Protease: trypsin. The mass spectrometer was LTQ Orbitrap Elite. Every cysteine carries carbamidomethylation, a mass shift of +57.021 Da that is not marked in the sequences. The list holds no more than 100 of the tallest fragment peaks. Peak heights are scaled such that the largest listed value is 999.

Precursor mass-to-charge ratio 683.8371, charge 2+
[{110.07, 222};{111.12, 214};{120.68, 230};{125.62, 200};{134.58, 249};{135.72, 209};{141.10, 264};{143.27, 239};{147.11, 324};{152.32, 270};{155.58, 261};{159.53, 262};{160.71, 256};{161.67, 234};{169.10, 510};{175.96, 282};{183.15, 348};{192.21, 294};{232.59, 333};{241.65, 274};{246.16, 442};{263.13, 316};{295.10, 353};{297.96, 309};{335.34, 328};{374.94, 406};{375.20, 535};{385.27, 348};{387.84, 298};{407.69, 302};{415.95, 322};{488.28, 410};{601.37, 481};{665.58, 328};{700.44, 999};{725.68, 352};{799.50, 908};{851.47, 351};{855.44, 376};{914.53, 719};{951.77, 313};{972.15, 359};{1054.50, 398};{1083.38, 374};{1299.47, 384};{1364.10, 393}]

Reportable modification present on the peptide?
Yes, the peptide bears phosphorylation on S3.

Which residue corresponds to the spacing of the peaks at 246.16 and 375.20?
Here the gap is 129.04, a match for glutamate (E) with its residue mass of 129.04.

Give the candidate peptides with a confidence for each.
GDS[Phospho]LDVVLLEAR 99%

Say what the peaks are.
y2 246.16, y3 375.20, y4 488.28, y5 601.37, y6 700.44, y7 799.50, y8 914.53

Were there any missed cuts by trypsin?
Zero missed sites.

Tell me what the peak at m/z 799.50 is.
The peak at m/z 799.50 belongs to y7, i.e. the last 7 residues (VVLLEAR), charge 1+.